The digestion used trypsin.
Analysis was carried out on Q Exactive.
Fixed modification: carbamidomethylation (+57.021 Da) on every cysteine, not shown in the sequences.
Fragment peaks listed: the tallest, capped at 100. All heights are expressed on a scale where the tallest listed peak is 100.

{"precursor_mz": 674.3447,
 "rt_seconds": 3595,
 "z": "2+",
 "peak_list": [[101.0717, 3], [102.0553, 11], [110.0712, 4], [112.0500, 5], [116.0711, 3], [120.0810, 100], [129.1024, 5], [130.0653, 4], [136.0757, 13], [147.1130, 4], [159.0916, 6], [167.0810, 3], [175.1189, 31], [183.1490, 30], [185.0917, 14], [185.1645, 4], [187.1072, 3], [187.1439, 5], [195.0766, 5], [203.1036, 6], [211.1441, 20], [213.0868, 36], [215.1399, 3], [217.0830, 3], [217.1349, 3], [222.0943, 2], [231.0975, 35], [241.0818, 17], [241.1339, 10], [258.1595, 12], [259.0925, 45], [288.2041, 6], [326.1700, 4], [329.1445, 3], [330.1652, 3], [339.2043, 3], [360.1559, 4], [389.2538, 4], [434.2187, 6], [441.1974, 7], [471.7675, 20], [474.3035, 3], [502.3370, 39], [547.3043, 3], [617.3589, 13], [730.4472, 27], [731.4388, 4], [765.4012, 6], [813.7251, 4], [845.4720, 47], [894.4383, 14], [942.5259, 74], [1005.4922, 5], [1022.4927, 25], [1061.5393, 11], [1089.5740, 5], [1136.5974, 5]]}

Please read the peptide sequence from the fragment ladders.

The precursor, m/z 674.3447 with charge state 2+, has neutral mass 1346.675 Da.

y ions, from the C-terminus, starting at water plus a proton (19.018):
y1 175.1189: +156.1011 = R
y2 288.2041: +113.0852 = L/I
y3 389.2538: +101.0497 = T
y4 502.3370: +113.0832 = L/I
y5 617.3589: +115.0219 = D
y6 730.4472: +113.0883 = L/I
y7 845.4720: +115.0248 = D
y8 942.5259: +97.0539 = P
Between the last y ion and the whole peptide (MH+): 405.16 = a gap, left open

Partial sequence: [405.16 Da]PDLDLTLR. L is written for L/I.

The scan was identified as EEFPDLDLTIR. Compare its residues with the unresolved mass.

EEF weighs 405.154, for the gap of 405.16.
Total: 1346.672 Da calculated, 1346.675 Da from the precursor.

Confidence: very high, 99%
Matched peaks:
120.08: F immonium
942.53: y(8)
845.47: y(7)
259.09: b(2)
502.34: y(4)
213.09: PD internal
231.10: a(2)
175.12: y(1)
730.45: y(6)
471.77: y(8)++
241.08: b(2)-H2O
185.09: PD-CO internal
617.36: y(5)
102.06: a(1)
441.20: PDLD internal
288.20: y(2)
187.14: LT-CO internal
326.17: PDL internal
389.25: y(3)
360.16: FPD internal
215.14: LT internal
330.17: DLT internal